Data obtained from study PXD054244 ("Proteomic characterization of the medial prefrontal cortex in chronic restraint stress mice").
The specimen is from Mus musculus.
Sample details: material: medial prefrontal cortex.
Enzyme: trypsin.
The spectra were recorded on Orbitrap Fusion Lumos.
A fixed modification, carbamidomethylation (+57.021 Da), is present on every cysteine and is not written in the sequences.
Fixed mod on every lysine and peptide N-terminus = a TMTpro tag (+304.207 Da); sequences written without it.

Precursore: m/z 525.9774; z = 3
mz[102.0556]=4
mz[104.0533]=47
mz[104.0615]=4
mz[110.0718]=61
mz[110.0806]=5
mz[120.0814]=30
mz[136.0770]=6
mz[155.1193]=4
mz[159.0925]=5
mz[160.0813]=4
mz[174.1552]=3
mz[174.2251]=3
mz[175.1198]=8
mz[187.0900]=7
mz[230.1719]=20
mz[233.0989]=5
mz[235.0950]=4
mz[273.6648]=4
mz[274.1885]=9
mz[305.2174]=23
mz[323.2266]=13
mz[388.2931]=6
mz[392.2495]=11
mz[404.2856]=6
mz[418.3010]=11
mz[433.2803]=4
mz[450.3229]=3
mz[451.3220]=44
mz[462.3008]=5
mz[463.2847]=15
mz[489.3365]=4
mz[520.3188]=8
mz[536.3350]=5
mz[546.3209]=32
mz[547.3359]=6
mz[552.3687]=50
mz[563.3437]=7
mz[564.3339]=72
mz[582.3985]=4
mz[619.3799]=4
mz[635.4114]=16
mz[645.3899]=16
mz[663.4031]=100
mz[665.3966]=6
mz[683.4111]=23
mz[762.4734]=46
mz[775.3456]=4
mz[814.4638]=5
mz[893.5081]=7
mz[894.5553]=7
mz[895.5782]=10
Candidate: SATVVMMTK
Match probability: 99%
Chemical formula: C56[13C]14H124N12[15N]4O19S2
Monoisotopic mass: 1574.9021 Da
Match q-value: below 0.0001
Precursor neutral mass: 1574.910 Da
Order not fixed by the main ion series: none
Explained peaks: 451.32 = y(1), 552.37 = y(2), 683.41 = y(3), 814.46 = y(4), 392.25 = b(1), 463.28 = b(2), 564.33 = b(3), 663.40 = b(4), 762.47 = b(5), 893.51 = b(6), 665.40 = y(3)-H2O, 546.32 = b(3)-H2O, 645.39 = b(4)-H2O, 536.34 = a(3), 635.41 = a(4), 233.10 = int(MT), 104.05 = M immonium, 305.22 = cleaved tag